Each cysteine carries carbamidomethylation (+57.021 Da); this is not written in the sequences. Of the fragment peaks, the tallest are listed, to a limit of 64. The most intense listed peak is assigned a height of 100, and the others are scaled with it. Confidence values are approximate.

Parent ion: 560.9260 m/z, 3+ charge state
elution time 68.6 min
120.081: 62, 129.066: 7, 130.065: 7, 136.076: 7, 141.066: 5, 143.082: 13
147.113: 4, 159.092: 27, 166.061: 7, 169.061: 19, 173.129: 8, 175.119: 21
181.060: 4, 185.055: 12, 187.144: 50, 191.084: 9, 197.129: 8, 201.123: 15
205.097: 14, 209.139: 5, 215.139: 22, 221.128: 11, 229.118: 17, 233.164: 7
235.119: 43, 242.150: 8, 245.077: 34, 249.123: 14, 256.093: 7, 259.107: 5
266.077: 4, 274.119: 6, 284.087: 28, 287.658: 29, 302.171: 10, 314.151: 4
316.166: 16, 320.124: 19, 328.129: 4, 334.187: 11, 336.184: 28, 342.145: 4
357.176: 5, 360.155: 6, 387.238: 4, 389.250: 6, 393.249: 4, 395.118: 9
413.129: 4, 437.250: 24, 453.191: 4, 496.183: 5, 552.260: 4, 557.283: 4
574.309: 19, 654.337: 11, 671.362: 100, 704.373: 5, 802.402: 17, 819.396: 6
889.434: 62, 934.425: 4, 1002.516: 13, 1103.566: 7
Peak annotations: immonium F = 120.081, immonium Y = 136.076, b2-H2O = 169.061, int. LS-CO = 173.129, y1 = 175.119, int. TL-CO = 187.144, int. TL-H2O = 197.129, int. LS = 201.123, int. TL = 215.139, int. FT-CO = 221.128, int. PH = 235.119, int. DE = 245.077, int. FT = 249.123, b3-H2O = 284.087, y4++ = 287.658, int. TLS = 302.171, int. PHV = 334.187, y5++ = 336.184, b4-H2O = 413.129, y3 = 437.250, int. SMPH = 453.191, y4-NH3 = 557.283, y4 = 574.309, y5-NH3 = 654.337, y5 = 671.362, y6 = 802.402, y7 = 889.434, y8 = 1002.516, y9 = 1103.566
Putative IDs:
  EGDEFTLSMPHVYR: 99%
Modifications: none
Chemical formula: C74H109N19O24S
Theoretical neutral mass: 1679.7614 Da
Precursor mass error: -3.1 ppm
Share of listed intensity explained: 72%
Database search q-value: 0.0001
Protein match: Alpha-agglutinin (SAG1, P20840)
Location: 61-74
Species: Saccharomyces cerevisiae
Neutral mass: 1679.756 Da
Residues whose order the peaks leave open: E1-F5, V12-Y13
Probably co-isolated: WDDEWITR (2+), giving y3 = 389.250, y5 = 704.373, y6 = 819.396, y7 = 934.425

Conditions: The sample was sourced from Saccharomyces cerevisiae. Baker's yeast strains (wild type, RPN4 deletion, and reduced-proteasome PRE1 promoter mutant) were exposed briefly to ethanol. The proteomes were compared to see how the ubiquitin-proteasome system and Rpn4 shape the ethanol stress response. Proteolysis was carried out with trypsin. Run on Q Exactive HF.